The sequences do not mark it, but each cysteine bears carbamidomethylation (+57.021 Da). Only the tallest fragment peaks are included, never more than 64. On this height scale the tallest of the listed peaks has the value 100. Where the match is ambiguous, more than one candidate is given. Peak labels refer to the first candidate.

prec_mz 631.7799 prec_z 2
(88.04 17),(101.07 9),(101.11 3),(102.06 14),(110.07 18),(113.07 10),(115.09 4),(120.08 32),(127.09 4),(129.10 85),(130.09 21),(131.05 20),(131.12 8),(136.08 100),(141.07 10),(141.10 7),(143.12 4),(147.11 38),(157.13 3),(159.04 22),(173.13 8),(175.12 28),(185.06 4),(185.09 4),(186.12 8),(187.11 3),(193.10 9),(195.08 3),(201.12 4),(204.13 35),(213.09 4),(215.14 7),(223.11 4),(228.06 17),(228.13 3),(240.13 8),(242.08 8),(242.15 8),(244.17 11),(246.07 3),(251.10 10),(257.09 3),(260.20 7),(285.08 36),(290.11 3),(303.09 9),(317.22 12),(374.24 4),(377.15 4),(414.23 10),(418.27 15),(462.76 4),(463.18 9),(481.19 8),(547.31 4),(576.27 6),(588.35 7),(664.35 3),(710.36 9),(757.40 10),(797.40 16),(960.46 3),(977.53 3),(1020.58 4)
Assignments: D immonium at 88.04, K immonium at 101.11, E immonium at 102.06, y1-H2O at 129.10, y1-NH3 at 130.09, a1 at 131.05, Y immonium at 136.08, y1 at 147.11, b1 at 159.04, y2-H2O at 186.12, y2-NH3 at 187.11, y2 at 204.13, internal-TI at 215.14, internal-YS-CO at 223.11, b2-H2O at 228.06, b2 at 246.07, internal-YS at 251.10, b3-H2O at 285.08, b3 at 303.09, y3 at 317.22, y4 at 418.27, internal-SYET at 481.19, y5 at 547.31, y6 at 710.36, y7 at 797.40, y8 at 960.46
Best candidate: [+43.0058]-DSGYSYETIGK
ID confidence: confident, 99%
Chemical formula: C54H79N13O22; Explained intensity: 64%; Taxon: Homo sapiens; Order taken from the database: none

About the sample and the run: Species: Homo sapiens. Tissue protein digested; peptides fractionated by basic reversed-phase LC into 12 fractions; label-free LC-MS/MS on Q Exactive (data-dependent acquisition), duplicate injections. Sample conditions: material: lung tissue; clinical group: lung squamous cell carcinoma tumor; method: label-free LC-MS/MS, Q Exactive, basic reversed-phase fractionation; fraction: bRPLC fraction 02. The peptide ions were fragmented by HCD.